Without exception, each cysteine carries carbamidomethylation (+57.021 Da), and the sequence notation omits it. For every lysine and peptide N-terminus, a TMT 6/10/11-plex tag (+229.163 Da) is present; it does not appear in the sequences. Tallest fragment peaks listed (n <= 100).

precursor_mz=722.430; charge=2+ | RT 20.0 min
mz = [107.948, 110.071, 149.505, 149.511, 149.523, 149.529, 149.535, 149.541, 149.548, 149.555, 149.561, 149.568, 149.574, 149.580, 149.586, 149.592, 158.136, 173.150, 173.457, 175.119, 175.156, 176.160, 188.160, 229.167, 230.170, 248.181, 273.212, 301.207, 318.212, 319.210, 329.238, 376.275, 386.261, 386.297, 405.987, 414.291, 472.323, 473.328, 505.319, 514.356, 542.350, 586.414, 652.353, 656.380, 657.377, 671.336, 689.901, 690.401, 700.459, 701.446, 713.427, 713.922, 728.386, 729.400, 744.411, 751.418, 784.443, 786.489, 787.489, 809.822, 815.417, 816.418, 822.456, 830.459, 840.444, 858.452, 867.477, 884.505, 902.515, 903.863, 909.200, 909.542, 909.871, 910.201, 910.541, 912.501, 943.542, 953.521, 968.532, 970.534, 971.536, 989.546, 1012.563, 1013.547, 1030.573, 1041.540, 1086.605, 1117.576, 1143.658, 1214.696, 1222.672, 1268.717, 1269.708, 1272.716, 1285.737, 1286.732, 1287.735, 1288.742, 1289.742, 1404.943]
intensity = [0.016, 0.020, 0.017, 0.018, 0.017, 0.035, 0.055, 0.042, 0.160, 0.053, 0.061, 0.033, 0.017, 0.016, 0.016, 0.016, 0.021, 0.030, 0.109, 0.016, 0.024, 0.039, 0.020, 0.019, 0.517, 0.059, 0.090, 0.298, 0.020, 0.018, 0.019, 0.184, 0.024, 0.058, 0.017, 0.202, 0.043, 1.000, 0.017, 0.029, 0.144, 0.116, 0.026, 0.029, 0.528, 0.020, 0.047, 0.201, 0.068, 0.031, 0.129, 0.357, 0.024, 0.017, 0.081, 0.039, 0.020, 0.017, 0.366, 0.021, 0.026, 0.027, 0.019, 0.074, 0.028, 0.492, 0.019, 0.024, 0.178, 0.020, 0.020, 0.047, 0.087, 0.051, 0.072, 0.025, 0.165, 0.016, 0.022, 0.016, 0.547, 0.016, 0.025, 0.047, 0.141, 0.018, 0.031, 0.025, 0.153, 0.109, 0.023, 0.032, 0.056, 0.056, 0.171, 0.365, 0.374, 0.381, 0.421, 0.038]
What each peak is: 473.328 is y_2, 971.536 is b_7, 657.377 is b_4, 230.170 is whole tag, 858.452 is b_6, 787.489 is y_5, 713.922 is parent-NH3(2+), 301.207 is b_1, 414.291 is b_2, 376.275 is y_1, 902.515 is y_6, 943.542 is a_7, 1143.658 is y_8, 542.350 is b_3, 1030.573 is y_7, 713.427 is parent-H2O(2+), 586.414 is y_3, 273.212 is a_1, 744.411 is b_5, 830.459 is a_6, 700.459 is y_4, 386.297 is a_2, 1013.547 is y_7-NH3, 514.356 is a_3, 840.444 is b_6-H2O, 1012.563 is y_7-H2O, 884.505 is y_6-H2O, 953.521 is b_7-H2O
First choice: ALQDSNLPK
Match probability: 99%
Calculated mass: 1442.8499 Da | Matched intensity: 59% | Backbone bonds with an ion: 8 of 8 | Stretches of unproven order: none

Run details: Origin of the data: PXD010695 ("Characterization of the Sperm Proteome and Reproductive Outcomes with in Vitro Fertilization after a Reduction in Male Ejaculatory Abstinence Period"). The sample material stems from Homo sapiens. Conditions of this sample: material: sperm from semen; clinical group: normal. Enzymatic digestion was performed using trypsin. The instrument was Orbitrap Fusion, and the fragmentation method was HCD.